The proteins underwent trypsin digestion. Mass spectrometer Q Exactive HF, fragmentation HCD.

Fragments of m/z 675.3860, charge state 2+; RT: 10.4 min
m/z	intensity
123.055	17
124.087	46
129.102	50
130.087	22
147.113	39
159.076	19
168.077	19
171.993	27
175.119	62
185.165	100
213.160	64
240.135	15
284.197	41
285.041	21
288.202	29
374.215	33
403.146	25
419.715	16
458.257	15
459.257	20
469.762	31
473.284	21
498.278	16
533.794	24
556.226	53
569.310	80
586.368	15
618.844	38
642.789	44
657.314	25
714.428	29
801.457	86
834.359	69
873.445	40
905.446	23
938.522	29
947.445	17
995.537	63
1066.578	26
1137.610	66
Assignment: IVAAGHSQLVAQR 0.99
PTMs: none
Molecular formula: C58H100N20O17
Calculated monoisotopic mass: 1348.7575 Da
Precursor error: -0.1 ppm
Share of listed intensity explained: 56%
Cleavages seen: 11 of 12
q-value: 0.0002
Observed mass: 1348.757 Da
Residues whose order the peaks leave open: A11-Q12
Assignments:
y1: 175.119
a2: 185.165
b2: 213.160
b3: 284.197
y3: 374.215
y8^2: 469.762
y4: 473.284
y9^2: 498.278
y10^2: 533.794
y11^2: 569.310
y5: 586.368
y12^2: 618.844
y6: 714.428
y7: 801.457
y8: 938.522
y9: 995.537
y10: 1066.578
y11: 1137.610